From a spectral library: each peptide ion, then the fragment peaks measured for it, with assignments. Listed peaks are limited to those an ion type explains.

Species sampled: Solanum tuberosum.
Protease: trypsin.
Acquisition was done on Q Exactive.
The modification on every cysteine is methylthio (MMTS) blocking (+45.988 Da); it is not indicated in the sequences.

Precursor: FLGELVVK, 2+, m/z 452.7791
120.082 : 1000 = imm. F
129.101 : 160 = y1-H2O
199.142 : 42 = int. VV
233.165 : 324 = a2
246.181 : 119 = y2
261.160 : 35 = b2
300.156 : 236 = int. LGE
345.251 : 39 = y3
399.224 : 130 = int. GELV
413.239 : 24 = int. LGEL
458.327 : 43 = y4
644.397 : 238 = y6
757.479 : 67 = y7
Match confidence: 0.98

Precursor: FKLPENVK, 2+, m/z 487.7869
120.082 : 180 = imm. F
129.103 : 1000 = y1-H2O
147.114 : 129 = y1
259.147 : 25 = b2-NH3
276.171 : 124 = b2
360.225 : 73 = y3
389.255 : 102 = b3
440.214 : 81 = int. PENV
586.320 : 362 = y5
681.391 : 27 = y6-H2O
699.403 : 205 = y6
Match confidence: 0.95